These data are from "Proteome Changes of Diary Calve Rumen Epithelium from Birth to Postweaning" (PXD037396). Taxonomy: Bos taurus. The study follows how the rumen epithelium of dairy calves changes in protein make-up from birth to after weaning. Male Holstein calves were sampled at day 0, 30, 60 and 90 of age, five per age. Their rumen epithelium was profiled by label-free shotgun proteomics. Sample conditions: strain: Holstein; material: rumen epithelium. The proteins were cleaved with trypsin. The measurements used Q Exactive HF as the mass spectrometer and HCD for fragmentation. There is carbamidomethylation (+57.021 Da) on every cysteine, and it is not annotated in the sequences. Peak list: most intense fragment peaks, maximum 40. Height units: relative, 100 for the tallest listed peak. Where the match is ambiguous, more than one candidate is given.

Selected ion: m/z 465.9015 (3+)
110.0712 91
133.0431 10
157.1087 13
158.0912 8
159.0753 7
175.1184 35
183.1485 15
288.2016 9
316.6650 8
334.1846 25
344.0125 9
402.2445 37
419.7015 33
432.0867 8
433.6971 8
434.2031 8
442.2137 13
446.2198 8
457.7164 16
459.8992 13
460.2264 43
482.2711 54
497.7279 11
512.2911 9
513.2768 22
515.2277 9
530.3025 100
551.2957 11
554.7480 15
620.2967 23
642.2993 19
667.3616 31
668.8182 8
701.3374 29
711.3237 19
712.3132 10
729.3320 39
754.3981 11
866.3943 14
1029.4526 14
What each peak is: 175.12 [y1]; 288.20 [y2]; 402.24 [y3]; 530.30 [y4]; 667.36 [y5]; 334.18 [y5²⁺]; 754.40 [y6]; 457.72 [y7²⁺]; 1029.45 [y8]; 515.23 [y8²⁺]; 620.30 [y10²⁺]; 482.27 [b4]; 642.30 [b5]; 729.33 [b6]; 866.39 [b7]; 433.70 [b7²⁺]; 497.73 [b8²⁺]; 554.75 [b9²⁺]; 157.11 [y1-H2O]; 158.09 [y1-NH3]; 512.29 [y4-H2O]; 513.28 [y4-NH3]; 711.32 [b6-H2O]; 701.34 [a6]; 459.90 [prec-H2O³⁺]; 460.23 [prec-NH3³⁺]; 110.07 [imm(H)]; 133.04 [imm(C(cam))]; 434.20 [b7²⁺ M+1]
Candidate sequences:
1) RPIDCSHQNLR 99%
Mods: only the fixed ones
Calculated mass: 1394.6837 Da
Mass error: -0.7 ppm
Explained intensity: 85%
Bond coverage: 9 of 10
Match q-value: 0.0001